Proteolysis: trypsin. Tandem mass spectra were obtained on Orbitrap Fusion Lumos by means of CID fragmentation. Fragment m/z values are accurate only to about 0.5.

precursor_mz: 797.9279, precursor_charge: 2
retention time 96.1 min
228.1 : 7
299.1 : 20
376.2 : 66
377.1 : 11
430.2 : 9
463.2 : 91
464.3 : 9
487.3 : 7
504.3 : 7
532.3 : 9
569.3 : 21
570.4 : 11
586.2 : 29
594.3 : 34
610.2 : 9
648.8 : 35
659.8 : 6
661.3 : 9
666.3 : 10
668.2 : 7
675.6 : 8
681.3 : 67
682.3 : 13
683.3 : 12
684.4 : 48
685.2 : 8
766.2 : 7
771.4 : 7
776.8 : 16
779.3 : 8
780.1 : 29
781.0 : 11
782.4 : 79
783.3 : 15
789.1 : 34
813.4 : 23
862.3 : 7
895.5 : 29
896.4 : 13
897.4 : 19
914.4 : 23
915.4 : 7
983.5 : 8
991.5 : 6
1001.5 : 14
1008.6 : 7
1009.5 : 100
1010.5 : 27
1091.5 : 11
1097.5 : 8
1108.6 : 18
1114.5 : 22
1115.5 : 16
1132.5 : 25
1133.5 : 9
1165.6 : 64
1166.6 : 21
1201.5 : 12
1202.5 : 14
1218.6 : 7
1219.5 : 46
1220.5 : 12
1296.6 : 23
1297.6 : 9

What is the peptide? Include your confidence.
NLAMGVNLTSMSK[TMT6plex]
ID confidence: secure

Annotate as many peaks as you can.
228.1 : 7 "b2"
299.1 : 20 "b3"
376.2 : 66 "y1"
377.1 : 11 "y1 M+1"
430.2 : 9 "b4"
463.2 : 91 "y2"
464.3 : 9 "y2 M+1"
487.3 : 7 "b5"
504.3 : 7 "?"
532.3 : 9 "?"
569.3 : 21 "b6-NH3"
570.4 : 11 "?"
586.2 : 29 "b6"
594.3 : 34 "y3"
610.2 : 9 "?"
648.8 : 35 "y10++"
659.8 : 6 "?"
661.3 : 9 "?"
666.3 : 10 "?"
668.2 : 7 "?"
675.6 : 8 "?"
681.3 : 67 "y4"
682.3 : 13 "?"
683.3 : 12 "?"
684.4 : 48 "y11++"
685.2 : 8 "?"
766.2 : 7 "?"
771.4 : 7 "?"
776.8 : 16 "?"
779.3 : 8 "?"
780.1 : 29 "?"
781.0 : 11 "?"
782.4 : 79 "y5"
783.3 : 15 "y5 M+1"
789.1 : 34 "precursor-H2O++"
813.4 : 23 "b8"
862.3 : 7 "?"
895.5 : 29 "y6"
896.4 : 13 "?"
897.4 : 19 "b9-NH3"
914.4 : 23 "b9"
915.4 : 7 "b9 M+1"
983.5 : 8 "b10-H2O"
991.5 : 6 "y7-H2O"
1001.5 : 14 "b10"
1008.6 : 7 "?"
1009.5 : 100 "y7"
1010.5 : 27 "y7 M+1"
1091.5 : 11 "y8-NH3"
1097.5 : 8 "?"
1108.6 : 18 "y8"
1114.5 : 22 "b11-H2O"
1115.5 : 16 "b11-H2O M+1"
1132.5 : 25 "b11"
1133.5 : 9 "b11 M+1"
1165.6 : 64 "y9"
1166.6 : 21 "y9 M+1"
1201.5 : 12 "b12-H2O"
1202.5 : 14 "b12-NH3"
1218.6 : 7 "?"
1219.5 : 46 "b12"
1220.5 : 12 "b12 M+1"
1296.6 : 23 "y10"
1297.6 : 9 "y10 M+1"

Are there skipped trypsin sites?
No.

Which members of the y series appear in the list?
y1, y2, y3, y4, y5, y6, y7, y8, y9, y10 and y11.

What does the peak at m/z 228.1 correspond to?
m/z 228.1 is due to b2, that is, the first 2 residues (NL), charge 1+.

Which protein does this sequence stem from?
Proliferating cell nuclear antigen (PCNA, P12004), residues 65 to 77.